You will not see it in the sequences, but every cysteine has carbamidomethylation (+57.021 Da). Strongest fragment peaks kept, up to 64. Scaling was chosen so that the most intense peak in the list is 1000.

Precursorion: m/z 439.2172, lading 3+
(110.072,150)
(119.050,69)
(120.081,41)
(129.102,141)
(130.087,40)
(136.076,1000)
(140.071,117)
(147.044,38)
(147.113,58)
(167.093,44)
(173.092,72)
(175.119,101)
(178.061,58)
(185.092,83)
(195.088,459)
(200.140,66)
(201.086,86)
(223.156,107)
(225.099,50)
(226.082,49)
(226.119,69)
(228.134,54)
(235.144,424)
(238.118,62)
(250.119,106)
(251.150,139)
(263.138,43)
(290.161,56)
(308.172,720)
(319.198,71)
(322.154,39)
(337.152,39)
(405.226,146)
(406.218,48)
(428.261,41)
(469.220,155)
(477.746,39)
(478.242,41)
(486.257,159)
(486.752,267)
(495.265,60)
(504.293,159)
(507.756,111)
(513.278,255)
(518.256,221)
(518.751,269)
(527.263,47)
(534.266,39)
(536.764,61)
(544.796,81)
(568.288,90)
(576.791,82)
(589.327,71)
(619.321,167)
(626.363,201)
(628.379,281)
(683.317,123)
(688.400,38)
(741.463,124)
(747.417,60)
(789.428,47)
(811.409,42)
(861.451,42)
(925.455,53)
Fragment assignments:
- y1 +R, 175.119
- y2 +M(ox), 322.154
- y3 +F, 469.220
- y4 +V, 568.288
- y5 +D, 683.317
- y6 +K, 811.409
- y7 +N, 925.455
- y8(2+) +Q, 527.263
- y9(2+) +V, 576.791
- b2 +YV, 263.138
- y3-CH4SO, 405.226
- y4-CH4SO, 504.293
- y5-CH4SO, 619.321
- y6-CH4SO, 747.417
- y7-CH4SO, 861.451
- y8-H2O(2+), 518.256
- y8-NH3(2+), 518.751
- y9-CH4SO(2+), 544.796
- b5-H2O(2+), 308.172
- a2, 235.144
- VQ-CO internal, 200.140
- VQ internal, 228.134
- imm F, 120.081
- imm Y, 136.076
Top candidate: YVQNKDVFM(ox)R
Confidence: 90%
Modifications: oxidation on M9
Monoisotopic mass: 1314.6391 Da
Mass error: -7.0 ppm
Matched intensity: 51%
Bonds covered: 9 of 9
Organism: Homo sapiens
Precursor neutral mass: 1314.630 Da
Order not fixed by the main ion series: none

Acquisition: The sample material stems from Homo sapiens. Cleavage enzyme: trypsin. MS2 fragmentation method: HCD.